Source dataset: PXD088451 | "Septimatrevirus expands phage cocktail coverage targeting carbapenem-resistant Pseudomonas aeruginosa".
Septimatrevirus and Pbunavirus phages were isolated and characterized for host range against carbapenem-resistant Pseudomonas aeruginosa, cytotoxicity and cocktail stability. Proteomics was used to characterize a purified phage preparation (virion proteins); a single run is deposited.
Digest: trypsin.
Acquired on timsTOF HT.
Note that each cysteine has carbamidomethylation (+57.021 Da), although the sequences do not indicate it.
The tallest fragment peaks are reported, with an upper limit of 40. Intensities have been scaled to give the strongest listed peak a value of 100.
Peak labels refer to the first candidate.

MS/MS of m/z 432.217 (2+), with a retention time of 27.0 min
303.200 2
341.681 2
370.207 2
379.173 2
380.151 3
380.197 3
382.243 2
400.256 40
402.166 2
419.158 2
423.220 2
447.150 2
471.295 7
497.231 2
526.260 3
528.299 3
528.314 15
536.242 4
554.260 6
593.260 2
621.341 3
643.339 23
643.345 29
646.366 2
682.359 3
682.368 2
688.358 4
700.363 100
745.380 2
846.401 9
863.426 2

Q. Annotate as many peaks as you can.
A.
700.363	y8
400.256	y4
643.339	y7
528.314	y6
471.295	y5
682.359	y8-18
382.243	y4-18
303.200	y3
863.426	parent
341.681	y8-18^2

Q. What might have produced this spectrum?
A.
* YGDGAPGVK | confident

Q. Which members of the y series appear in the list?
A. y3, y4, y5, y6, y7 and y8.